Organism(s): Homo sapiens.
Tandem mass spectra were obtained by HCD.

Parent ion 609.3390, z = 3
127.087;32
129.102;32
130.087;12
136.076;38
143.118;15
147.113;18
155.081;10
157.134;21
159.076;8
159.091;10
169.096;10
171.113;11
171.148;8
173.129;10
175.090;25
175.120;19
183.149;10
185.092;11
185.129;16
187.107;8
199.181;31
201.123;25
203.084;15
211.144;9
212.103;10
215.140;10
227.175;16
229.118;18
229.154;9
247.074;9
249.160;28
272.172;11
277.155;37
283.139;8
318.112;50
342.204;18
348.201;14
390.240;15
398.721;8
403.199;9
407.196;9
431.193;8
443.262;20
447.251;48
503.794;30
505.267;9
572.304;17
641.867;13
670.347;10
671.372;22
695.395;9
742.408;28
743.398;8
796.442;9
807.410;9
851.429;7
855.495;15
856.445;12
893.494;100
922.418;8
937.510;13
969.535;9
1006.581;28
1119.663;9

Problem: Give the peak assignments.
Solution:
mz,ion
175.12,y1
695.40,y6
348.20,y6^2
796.44,y7
398.72,y7^2
893.49,y8
447.25,y8^2
1006.58,y9
503.79,y9^2
1119.66,y10
641.87,y11^2
203.08,b2
318.11,b3
431.19,b4
175.09,a2
403.20,a4
342.20,int DLL
390.24,int LLY
505.27,int DLLY
136.08,imm. Y

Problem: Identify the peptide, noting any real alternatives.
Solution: AMDLLYILPTHIQAAR
Probability correct: 99%

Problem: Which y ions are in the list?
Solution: y1, y6, y7, y8, y9, y10 and y11.

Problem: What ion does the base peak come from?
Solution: m/z 893.494: y8, the last 8 residues (PTHIQAAR), charge 1+.